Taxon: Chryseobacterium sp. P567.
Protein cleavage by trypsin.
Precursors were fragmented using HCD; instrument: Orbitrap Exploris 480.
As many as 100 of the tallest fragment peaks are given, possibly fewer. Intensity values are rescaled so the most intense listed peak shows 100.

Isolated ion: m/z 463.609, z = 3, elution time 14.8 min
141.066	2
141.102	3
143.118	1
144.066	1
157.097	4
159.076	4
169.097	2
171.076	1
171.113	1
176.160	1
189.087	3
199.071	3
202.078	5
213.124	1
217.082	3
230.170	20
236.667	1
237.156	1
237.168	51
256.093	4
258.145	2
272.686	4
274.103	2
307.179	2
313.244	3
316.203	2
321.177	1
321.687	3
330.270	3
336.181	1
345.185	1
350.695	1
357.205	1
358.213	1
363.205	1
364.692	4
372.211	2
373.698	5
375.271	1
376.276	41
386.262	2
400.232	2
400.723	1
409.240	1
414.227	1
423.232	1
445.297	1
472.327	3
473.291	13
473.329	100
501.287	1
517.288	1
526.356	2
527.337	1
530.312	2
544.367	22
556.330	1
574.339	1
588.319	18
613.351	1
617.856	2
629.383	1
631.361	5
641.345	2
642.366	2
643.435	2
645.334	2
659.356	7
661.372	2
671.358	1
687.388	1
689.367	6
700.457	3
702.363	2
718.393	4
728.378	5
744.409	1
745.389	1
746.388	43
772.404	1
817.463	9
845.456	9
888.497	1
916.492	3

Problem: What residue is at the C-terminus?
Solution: Residue: lysine (K).

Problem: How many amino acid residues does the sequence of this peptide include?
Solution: 9 residues long.

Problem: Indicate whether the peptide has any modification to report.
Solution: Yes. Modification(s): a TMT 6/10/11-plex tag on K2 and a TMT 6/10/11-plex tag on K9.

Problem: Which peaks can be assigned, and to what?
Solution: 376.276 y1 | 473.329 y2 | 237.168 y2^2+ | 544.367 y3 | 272.686 y3^2+ | 643.435 y4 | 700.457 y5 | 473.291 b2 | 588.319 b3 | 689.367 b4 | 345.185 b4^2+ | 746.388 b5 | 373.698 b5^2+ | 845.456 b6 | 423.232 b6^2+ | 916.492 b7 | 526.356 y3-H2O | 527.337 y3-NH3 | 671.358 b4-H2O | 336.181 b4-H2O^2+ | 728.378 b5-H2O | 364.692 b5-H2O^2+ | 414.227 b6-H2O^2+ | 445.297 a2 | 661.372 a4 | 718.393 a5 | 817.463 a6 | 888.497 a7 | 141.066 internal TG-H2O | 141.102 internal AP-CO | 143.118 internal VA-CO | 157.097 internal GV | 159.076 internal TG | 169.097 internal AP | 171.113 internal VA | 189.087 internal DT-CO | 199.071 internal DT-H2O | 217.082 internal DT | 256.093 internal DTG-H2O | 258.145 internal TGV | 274.103 internal DTG | 556.330 internal K[+229.1629]DT-H2O | 574.339 internal K[+229.1629]DT | 631.361 internal K[+229.1629]DTG | 230.170 whole tag

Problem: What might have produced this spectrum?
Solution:
1) DK[+229.1629]DTGVAPK[+229.1629] [0.99]

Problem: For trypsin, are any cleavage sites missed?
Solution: Cleavage was missed after K2, for a total of 1.

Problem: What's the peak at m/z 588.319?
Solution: mz=588.319; ion=b3; description=the first 3 residues (DKD), charge 1+

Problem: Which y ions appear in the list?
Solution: y1, y2, y3, y4 and y5.